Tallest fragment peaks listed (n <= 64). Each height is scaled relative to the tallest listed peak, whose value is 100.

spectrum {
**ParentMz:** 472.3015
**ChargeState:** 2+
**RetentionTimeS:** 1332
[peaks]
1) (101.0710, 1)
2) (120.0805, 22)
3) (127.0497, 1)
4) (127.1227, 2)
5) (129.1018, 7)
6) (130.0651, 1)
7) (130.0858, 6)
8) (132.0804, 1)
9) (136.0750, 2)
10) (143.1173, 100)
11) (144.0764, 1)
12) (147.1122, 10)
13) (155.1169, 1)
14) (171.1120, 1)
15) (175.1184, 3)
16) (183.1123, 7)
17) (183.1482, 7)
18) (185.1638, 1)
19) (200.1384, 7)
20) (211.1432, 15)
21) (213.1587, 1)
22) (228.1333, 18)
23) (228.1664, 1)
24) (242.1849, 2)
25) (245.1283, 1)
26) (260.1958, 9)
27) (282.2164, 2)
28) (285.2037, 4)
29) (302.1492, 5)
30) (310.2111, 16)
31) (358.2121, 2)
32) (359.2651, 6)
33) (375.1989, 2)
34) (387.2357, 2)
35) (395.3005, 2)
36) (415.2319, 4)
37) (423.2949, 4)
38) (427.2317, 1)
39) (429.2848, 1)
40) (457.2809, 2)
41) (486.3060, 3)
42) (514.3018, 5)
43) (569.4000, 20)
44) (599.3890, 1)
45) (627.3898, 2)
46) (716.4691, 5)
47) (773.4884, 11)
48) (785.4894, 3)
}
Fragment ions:
  120.0805 imm(F)
  129.1018 y1-H2O
  130.0858 y1-NH3
  143.1173 a1
  147.1122 y1
  171.1120 b1
  183.1482 PL-CO internal
  185.1638 LV-CO internal
  200.1384 a2
  211.1432 PL internal
  213.1587 LV internal
  228.1333 b2
  228.1664 y4-NH3^2
  242.1849 y2-H2O
  245.1283 FP internal
  260.1958 y2
  285.2037 y5^2
  302.1492 GFP internal
  310.2111 PLV internal
  358.2121 FPL internal
  359.2651 y3
  375.1989 b3
  415.2319 GFPL internal
  423.2949 PLVL internal
  457.2809 FPLV internal
  569.4000 y5
  716.4691 y6
  773.4884 y7
Likeliest peptide: [+57.0215]-LGFPLVLK (confidence 0.90)
Formula: C47H78N10O10
Cleavages seen: 6 of 7
Residues the ladder does not order: P4-L5

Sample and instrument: Proteins were proteolysed with trypsin. Fragmentation by HCD; spectra measured on Q Exactive HF.